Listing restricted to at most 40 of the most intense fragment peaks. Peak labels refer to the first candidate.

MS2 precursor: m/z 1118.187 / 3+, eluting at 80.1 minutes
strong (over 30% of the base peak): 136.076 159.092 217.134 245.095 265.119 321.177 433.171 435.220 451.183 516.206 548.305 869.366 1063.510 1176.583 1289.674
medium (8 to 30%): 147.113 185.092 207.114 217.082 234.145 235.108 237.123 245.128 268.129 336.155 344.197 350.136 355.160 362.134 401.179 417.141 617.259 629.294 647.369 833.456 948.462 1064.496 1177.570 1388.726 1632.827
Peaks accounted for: imm. Y (136.076) | y1+ (147.113) | imm. W (159.092) | int(PS) (185.092) | a2+ (207.114) | int(DT) (217.082) | int(PF-CO) (217.134) | y2+ (234.145) | b2+ (235.108) | int(TY-CO) (237.123) | int(PM(ox)) (245.095) | int(PF) (245.128) | int(TY) (265.119) | y3+ (321.177) | int(TYA) (336.155) | int(PFV) (344.197) | b3+ (350.136) | int(DWV) (401.179) | int(DDW) (417.141) | b4-H2O+ (433.171) | y4+ (435.220) | b4+ (451.183) | int(DDWV) (516.206) | y5+ (548.305) | int(PSTSPM(ox)) (617.259) | y6+ (647.369) | y7+ (833.456) | b8-H2O+ (869.366) | y9+ (1063.510) | y10+ (1176.583) | y11+ (1289.674) | y12+ (1388.726)
Peptide matches: {"YADTYATTPSTSPM(ox)C(cam)GPFVLLDDWVINSSK": "firm, 99%"}
PTMs: oxidation on M14 and carbamidomethylation on C15
Chemical formula: C149H222N34O50S2
Calculated mass: 3351.5315 Da
Cleavages seen: 14 of 29
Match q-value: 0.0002
Neutral mass: 3351.539 Da

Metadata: Experimental condition: organism: Treponema pedis; material: cell pellet. Protease: trypsin. Analysis was carried out on Q Exactive.